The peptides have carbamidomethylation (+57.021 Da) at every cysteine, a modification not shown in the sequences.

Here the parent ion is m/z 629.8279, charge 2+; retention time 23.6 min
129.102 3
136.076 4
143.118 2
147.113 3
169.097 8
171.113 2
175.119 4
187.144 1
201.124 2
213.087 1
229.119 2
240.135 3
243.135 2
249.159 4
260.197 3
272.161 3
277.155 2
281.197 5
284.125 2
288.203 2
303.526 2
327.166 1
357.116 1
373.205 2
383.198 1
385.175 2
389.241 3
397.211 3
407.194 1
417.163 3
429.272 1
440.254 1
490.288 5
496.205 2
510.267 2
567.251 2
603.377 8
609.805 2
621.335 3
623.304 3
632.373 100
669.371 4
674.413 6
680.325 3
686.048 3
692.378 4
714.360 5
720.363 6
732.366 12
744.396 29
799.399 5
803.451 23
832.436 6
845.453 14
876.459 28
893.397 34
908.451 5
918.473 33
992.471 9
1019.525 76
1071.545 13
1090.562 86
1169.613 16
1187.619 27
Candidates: {"APATDEALTELK": "99%"}
Mods: none
Formula: C54H91N13O21
Monoisotopic mass: 1257.6452 Da
Precursor error: -3.2 ppm
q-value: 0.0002
Measured neutral mass: 1257.641 Da
Peak identities: 1090.562 -> y10, 1019.525 -> y9, 918.473 -> y8, 1187.619 -> y11, 803.451 -> y7, 1169.613 -> y11-H2O, 603.377 -> y5, 169.097 -> b2, 674.413 -> y6, 490.288 -> y4, 129.102 -> y1-H2O, 260.197 -> y2, 147.113 -> y1, 389.241 -> y3, 240.135 -> b3, 417.163 -> int. ATDE, 385.175 -> int. PATD, 510.267 -> y9^2, 243.135 -> int. EL

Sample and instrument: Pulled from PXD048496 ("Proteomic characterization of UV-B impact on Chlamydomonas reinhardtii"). The analysed material came from Chlamydomonas reinhardtii. The study examines how UV-B exposure changes the proteome of the green alga Chlamydomonas reinhardtii, with attention to photoprotection and light-harvesting complex proteins. Cells were exposed to UV-B or kept under a UV-B-blocking filter, both under dim white light, for 16 h, in three biological replicates each. Recorded for this sample: material: cells, membrane-enriched pellet; treatment: UV-B; time: 16 h; medium: High Salt Medium. The digest was prepared with trypsin. Acquisition was done on Q Exactive HF.